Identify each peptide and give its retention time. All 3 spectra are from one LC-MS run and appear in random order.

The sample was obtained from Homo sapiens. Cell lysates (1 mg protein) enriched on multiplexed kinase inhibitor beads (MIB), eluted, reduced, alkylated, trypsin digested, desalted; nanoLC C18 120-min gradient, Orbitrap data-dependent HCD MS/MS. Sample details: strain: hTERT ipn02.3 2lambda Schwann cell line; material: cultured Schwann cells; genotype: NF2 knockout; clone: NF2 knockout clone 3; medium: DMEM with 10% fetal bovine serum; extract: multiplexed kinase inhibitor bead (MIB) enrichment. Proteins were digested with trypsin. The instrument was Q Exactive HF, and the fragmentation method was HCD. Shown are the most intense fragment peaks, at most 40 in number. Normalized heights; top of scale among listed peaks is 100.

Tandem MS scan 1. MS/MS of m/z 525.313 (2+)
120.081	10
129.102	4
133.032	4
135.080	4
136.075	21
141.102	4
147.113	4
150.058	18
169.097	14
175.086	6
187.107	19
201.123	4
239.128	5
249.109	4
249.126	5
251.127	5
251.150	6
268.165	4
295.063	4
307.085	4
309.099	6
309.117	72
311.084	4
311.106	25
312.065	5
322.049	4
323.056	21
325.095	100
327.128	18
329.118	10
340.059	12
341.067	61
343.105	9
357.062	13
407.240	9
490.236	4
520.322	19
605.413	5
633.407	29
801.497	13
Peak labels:
* 150.06 = y1
* 249.13 = y2
* 251.15 = b2
* 407.24 = b4
* 520.32 = b5
* 605.41 = a6
* 633.41 = b6
* 801.50 = b8
Best candidate: HLGVILPAVM (confidence 99%)
Retention time: 96.1 min

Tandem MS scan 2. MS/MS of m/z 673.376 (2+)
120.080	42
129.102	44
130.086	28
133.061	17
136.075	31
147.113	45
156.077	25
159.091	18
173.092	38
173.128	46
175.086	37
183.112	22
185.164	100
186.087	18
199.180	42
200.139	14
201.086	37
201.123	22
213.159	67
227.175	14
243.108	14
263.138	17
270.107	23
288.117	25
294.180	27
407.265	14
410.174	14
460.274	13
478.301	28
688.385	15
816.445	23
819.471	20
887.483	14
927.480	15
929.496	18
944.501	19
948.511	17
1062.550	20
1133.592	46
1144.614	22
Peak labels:
* 120.08 = F immonium
* 129.10 = y1-H2O
* 130.09 = y1-NH3
* 147.11 = y1
* 185.16 = a2
* 186.09 = int AN
* 213.16 = b2
* 294.18 = y2
* 407.27 = y3
* 478.30 = y4
* 819.47 = y7
* 948.51 = y8
* 1062.55 = y9
* 1133.59 = y10
Best candidate: VLANENNIALFK (confidence 99%)
Retention time: 75.3 min

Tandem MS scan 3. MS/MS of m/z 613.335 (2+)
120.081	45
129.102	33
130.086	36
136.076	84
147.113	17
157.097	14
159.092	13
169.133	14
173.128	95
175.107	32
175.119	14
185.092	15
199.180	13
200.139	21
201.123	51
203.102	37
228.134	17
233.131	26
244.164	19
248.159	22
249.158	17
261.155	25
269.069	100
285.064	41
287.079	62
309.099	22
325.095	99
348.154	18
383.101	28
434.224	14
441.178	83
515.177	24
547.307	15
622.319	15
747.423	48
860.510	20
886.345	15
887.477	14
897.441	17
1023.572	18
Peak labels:
* 129.10 = y1-H2O
* 130.09 = y1-NH3
* 136.08 = Y immonium
* 147.11 = y1
* 175.11 = a2
* 185.09 = b2-H2O
* 203.10 = b2
* 248.16 = y2
* 348.15 = b3-H2O
* 434.22 = y4
* 547.31 = y5
* 747.42 = y7
* 860.51 = y8
* 1023.57 = y9
Best candidate: TTYISLLADTK (confidence 99%)
Retention time: 81.1 min